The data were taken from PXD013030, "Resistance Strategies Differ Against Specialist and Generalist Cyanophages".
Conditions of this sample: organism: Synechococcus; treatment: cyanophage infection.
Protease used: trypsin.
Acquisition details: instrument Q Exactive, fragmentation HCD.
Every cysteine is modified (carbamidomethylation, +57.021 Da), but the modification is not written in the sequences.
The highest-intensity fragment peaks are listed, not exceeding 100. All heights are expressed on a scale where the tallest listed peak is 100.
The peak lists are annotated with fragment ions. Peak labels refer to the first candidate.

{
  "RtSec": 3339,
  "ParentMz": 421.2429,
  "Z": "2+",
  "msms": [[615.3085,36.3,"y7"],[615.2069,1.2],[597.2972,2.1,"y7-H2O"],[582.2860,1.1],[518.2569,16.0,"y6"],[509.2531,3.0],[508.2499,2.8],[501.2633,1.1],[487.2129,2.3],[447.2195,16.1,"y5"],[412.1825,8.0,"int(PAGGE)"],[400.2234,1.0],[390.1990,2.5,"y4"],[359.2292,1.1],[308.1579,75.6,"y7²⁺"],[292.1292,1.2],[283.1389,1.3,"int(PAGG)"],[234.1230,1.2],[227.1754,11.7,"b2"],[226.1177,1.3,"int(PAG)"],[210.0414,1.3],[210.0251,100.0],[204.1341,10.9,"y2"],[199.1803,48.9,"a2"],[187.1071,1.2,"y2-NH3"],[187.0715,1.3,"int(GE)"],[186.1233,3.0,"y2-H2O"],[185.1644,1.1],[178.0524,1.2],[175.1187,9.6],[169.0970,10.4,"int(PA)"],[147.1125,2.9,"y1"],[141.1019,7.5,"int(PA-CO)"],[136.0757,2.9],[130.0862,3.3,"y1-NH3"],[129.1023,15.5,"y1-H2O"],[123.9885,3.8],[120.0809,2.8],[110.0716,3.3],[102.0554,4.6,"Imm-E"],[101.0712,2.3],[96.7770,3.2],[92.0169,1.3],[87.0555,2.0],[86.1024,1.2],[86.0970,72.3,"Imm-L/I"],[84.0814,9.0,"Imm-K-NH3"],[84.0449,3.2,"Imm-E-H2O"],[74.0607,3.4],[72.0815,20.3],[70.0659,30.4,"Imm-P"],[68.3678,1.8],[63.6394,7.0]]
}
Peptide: LLPAGGEGK (0.99)
Modified residues: none
Formula: C37H64N10O12
Calculated monoisotopic mass: 840.4705 Da
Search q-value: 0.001
Precursor neutral mass: 840.471 Da